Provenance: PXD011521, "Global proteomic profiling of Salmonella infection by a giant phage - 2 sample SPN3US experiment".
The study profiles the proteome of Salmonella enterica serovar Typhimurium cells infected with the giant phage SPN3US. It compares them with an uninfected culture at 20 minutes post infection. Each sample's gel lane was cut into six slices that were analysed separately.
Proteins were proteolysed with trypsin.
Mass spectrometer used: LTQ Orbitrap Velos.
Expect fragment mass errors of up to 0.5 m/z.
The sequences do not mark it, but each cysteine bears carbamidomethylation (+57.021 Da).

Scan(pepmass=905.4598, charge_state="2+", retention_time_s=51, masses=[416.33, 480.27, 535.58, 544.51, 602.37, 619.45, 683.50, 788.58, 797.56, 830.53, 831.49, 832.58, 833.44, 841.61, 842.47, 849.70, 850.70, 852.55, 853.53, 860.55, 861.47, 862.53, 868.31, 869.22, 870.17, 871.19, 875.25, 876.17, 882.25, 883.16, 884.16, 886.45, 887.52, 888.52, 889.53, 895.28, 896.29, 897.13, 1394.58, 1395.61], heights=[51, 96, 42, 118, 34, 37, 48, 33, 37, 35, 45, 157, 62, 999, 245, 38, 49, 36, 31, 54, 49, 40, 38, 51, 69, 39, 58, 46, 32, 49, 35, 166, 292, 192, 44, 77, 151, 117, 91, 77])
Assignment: ALMEYDESLRGELRK
Conf.: 0.99
Alternative assignments: -
Molecular formula: C77H128N22O26S | Calculated mass: 1808.9091 Da | Error: -2.2 ppm | Share of listed intensity explained: 23% | Bond coverage: 7 of 14 | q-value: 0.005 | Residues whose order the peaks leave open: L2-E4, Y5-D6, S8-R10, G11-E12, L13-R14
Interpreted peaks:
416.33 → y3
480.27 → y8++
544.51 → y9++
602.37 → y5
683.50 → y11++
832.58 → b14++
870.17 → y14++
896.29 → prec-H2O++
1394.58 → b12
1395.61 → b12 isotope